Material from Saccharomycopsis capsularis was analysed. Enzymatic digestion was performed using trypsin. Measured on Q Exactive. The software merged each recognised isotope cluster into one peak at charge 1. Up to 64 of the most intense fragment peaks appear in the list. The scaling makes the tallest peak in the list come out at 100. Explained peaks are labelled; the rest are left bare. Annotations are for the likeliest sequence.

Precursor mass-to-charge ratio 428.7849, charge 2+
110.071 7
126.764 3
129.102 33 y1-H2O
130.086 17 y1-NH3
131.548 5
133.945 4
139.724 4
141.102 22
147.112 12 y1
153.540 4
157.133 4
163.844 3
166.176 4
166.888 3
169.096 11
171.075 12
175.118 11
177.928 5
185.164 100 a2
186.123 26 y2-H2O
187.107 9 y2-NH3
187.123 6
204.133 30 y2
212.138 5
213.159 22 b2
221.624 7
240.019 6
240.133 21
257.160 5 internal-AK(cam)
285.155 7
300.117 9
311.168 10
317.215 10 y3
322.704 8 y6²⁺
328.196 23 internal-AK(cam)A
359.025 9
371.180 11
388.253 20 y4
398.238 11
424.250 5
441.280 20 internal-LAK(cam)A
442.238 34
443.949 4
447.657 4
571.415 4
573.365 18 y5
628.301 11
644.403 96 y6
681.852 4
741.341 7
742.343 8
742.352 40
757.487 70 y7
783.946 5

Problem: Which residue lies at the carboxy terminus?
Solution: The residue is lysine (K).

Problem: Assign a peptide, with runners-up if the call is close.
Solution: VLAK(cam)AIGK
Match confidence: 90%

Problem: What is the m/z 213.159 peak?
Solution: The identity of the m/z 213.159 peak is b2: the first 2 residues (VL), charge 1+.